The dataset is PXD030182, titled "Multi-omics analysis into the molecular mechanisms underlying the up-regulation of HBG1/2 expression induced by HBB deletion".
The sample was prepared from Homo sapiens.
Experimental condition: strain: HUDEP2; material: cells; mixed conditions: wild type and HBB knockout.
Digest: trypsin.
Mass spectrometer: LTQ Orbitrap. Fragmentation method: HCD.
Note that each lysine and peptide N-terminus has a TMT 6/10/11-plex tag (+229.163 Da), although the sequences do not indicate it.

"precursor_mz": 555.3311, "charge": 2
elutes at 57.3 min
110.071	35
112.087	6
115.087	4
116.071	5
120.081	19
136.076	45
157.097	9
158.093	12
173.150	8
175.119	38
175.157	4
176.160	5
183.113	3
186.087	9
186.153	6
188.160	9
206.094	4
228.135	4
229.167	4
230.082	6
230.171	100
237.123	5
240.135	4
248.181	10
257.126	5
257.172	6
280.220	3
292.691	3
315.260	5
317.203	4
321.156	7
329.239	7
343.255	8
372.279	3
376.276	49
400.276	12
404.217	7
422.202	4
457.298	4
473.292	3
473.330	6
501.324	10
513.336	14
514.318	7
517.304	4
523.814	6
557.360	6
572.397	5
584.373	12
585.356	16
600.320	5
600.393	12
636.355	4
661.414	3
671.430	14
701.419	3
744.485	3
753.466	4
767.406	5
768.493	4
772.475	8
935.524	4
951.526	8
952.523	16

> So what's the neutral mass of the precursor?
By the relation M = (m/z − 1.00728) × 2, M is 1108.648 Da.

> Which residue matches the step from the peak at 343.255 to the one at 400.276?
A difference of 57.021 is observed; it matches glycine (G), residue mass 57.021.

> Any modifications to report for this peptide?
No, there is none to report.

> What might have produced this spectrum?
{"LGTVATYR": "99%"}

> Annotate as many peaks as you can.
230.171 cleaved tag; 136.076 immonium Y; 175.119 y1; 671.430 b5; 158.093 y1-17; 600.393 b4; 400.276 b2; 501.324 b3; 343.255 b1; 772.475 b6; 321.156 y2-17; 473.330 a3; 112.087 immonium R-17; 572.397 a4; 315.260 a1; 767.406 y7; 422.202 y3-17; 372.279 a2; 744.485 a6

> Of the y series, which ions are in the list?
y1 and y7.